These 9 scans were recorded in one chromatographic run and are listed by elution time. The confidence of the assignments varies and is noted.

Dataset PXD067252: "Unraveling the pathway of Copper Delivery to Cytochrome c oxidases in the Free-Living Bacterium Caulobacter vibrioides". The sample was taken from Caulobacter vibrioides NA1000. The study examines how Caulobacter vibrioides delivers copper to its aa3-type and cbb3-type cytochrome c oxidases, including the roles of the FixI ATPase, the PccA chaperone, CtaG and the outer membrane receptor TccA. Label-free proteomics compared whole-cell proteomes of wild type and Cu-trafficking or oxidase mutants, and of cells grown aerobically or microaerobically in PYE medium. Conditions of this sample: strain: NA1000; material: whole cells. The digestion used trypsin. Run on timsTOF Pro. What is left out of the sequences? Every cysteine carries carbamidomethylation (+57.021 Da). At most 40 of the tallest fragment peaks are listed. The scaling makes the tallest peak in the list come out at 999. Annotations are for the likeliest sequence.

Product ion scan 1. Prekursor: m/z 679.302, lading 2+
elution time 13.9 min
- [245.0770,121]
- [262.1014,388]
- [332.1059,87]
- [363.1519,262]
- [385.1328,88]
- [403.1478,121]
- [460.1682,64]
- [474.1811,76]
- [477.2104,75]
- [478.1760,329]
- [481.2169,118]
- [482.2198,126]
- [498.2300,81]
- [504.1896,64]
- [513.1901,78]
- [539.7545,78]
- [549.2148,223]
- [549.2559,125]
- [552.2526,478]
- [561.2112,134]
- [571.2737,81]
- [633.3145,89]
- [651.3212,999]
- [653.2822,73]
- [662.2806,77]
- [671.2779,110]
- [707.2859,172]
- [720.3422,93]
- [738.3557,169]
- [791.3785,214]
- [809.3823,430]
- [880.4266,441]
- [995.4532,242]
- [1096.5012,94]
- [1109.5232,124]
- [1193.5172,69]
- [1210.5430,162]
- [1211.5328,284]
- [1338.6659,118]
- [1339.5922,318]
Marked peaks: no ion series assigned
Best candidate: no peptide assigned
Measured neutral mass: 1356.589 Da

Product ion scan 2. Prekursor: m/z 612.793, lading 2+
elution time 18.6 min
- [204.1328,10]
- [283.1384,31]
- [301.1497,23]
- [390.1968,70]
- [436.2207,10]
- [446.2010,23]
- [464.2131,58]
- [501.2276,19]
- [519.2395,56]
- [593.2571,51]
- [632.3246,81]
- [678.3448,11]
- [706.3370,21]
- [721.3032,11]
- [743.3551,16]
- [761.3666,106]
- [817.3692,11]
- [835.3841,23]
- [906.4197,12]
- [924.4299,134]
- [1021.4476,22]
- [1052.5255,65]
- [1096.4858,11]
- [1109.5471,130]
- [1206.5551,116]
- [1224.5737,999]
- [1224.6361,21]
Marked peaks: no ion series assigned
Best candidate: unassigned
Measured neutral mass: 1223.571 Da
Seems to contain ions of: NGKYELEGEGK (2+, m/z 612.30): y2 (204.1328), y4 (390.1968), y5 (519.2395), y6 (632.3246), y7 (761.3666), y8 (924.4299), y9 (1052.5255), y10 (1109.5471)

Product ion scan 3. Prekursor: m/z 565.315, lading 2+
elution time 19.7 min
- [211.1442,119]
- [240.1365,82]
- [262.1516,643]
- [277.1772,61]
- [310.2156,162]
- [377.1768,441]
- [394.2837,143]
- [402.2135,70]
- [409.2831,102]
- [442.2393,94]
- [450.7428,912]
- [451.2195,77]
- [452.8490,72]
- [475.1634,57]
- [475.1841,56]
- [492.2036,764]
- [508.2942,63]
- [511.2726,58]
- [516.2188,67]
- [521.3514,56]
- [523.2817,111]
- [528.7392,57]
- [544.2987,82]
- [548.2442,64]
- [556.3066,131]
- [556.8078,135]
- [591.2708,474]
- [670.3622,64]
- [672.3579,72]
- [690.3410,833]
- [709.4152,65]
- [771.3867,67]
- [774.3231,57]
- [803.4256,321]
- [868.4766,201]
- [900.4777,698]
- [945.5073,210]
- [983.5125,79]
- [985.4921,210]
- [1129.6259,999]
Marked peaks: no ion series assigned
Best candidate: not identified
Measured neutral mass: 1128.615 Da

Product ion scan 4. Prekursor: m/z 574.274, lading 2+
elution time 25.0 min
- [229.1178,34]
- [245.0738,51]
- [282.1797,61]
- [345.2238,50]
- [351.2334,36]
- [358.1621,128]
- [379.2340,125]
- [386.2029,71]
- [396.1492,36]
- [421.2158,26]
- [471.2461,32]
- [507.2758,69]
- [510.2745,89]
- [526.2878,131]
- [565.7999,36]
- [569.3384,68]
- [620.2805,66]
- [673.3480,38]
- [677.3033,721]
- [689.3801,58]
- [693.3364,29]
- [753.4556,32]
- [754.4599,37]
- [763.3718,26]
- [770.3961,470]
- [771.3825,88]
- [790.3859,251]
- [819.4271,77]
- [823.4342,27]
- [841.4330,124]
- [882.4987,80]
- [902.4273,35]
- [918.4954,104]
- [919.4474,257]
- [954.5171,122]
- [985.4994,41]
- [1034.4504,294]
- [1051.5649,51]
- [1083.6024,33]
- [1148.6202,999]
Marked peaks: no ion series assigned
Best candidate: unassigned
Measured neutral mass: 1146.533 Da

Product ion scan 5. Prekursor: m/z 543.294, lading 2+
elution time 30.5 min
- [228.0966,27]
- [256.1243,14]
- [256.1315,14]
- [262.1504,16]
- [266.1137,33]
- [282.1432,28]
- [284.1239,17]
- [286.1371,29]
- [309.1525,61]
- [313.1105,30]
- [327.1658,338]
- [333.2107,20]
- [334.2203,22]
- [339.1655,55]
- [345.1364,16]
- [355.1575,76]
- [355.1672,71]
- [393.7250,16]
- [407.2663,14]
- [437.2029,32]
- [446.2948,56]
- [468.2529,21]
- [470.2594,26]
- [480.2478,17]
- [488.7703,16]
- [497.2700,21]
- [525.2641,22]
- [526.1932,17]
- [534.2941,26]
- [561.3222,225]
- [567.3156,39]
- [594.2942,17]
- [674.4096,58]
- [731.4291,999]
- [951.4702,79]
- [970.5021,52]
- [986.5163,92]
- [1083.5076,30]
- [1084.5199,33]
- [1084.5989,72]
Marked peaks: no ion series assigned
Best candidate: unidentified
Measured neutral mass: 1084.573 Da

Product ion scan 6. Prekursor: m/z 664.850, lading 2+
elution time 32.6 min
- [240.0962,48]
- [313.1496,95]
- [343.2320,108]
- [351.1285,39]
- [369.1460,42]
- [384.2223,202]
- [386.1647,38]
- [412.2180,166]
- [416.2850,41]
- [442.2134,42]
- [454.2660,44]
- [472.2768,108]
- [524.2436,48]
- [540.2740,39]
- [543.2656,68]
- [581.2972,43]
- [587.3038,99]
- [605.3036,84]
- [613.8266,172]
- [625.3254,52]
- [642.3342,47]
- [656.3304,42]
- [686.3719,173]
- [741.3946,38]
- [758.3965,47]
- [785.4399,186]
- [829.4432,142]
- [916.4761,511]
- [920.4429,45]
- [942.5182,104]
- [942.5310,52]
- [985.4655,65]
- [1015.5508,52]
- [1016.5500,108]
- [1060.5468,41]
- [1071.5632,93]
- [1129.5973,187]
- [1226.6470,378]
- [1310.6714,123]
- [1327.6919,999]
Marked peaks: y3 +PVK (343.2320), y4 +E (472.2768), y5 +D (587.3038), y6 +V (686.3719), y7 +V (785.4399), y8 +M (916.4761), y9 +V (1015.5508), y10 +N (1129.5973), y11 +P (1226.6470), y11^2 (613.8266), b3 +TPN (313.1496), b4 +V (412.2180), b5 +M (543.2656), b6 +V (642.3342), b7 +V (741.3946), b9 +DE (985.4655), y4-18 (454.2660), y7-18^2 (384.2223), p (1327.6919), internal PNVM (442.2134), y9 iso1 (1016.5500)
Best candidate: TPNVMVVDEPVK as its M+1 isotope (90%)
Modifications: none
Measured neutral mass: 1327.685 Da (M+1 peak)
Residues the ladder does not order: P10-K12

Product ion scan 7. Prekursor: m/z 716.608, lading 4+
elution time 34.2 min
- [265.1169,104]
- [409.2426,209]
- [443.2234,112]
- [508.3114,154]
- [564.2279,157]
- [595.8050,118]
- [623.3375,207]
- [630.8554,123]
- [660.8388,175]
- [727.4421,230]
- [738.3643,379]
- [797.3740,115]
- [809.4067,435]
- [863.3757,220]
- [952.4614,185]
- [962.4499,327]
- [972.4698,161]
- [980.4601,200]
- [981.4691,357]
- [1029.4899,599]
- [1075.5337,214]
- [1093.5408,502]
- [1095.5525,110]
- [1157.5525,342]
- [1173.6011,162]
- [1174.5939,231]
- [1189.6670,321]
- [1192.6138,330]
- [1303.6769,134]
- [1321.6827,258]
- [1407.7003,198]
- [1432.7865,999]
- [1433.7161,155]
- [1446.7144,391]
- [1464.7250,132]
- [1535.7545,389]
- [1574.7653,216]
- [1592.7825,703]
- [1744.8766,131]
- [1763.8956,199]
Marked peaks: no ion series assigned
Best candidate: unidentified
Measured neutral mass: 2862.403 Da
Seems to contain ions of: EYVGHGHTVIVQSGAGLGAGYADDVYVK (4+, m/z 716.36): y3 (409.2426), y4 (508.3114), y5 (623.3375), y6 (738.3643), y7 (809.4067), y8 (972.4698), b9 (980.4601), y9 (1029.4899), b10 (1093.5408), y11 (1157.5525), b11 (1192.6138), b13 (1407.7003), b14 (1464.7250), b15 (1535.7545), b16 (1592.7825)

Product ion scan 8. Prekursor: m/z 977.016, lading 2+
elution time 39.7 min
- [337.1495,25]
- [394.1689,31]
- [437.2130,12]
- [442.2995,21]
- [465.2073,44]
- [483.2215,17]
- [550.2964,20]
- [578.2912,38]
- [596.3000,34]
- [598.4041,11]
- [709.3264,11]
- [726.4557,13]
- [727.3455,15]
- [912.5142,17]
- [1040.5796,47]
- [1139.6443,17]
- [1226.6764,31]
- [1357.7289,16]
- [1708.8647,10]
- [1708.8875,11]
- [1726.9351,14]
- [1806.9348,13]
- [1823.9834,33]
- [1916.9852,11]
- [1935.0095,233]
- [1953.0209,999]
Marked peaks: no ion series assigned
Best candidate: no confident match
Measured neutral mass: 1952.017 Da

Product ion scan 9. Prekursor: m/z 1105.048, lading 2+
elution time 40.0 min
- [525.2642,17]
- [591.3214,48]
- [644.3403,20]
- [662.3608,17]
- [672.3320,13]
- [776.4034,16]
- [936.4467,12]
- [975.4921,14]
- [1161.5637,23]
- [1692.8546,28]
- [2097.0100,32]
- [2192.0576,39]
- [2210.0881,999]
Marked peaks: no ion series assigned
Best candidate: unidentified
Measured neutral mass: 2208.081 Da
Seems to contain ions of: LPQADFTYLADQANAPYGVR (2+, m/z 1105.55): b5 (525.2642), y5 (591.3214), y6 (662.3608), b6 (672.3320), y7 (776.4034), b8 (936.4467), y11 (1161.5637), y19 (2097.0100)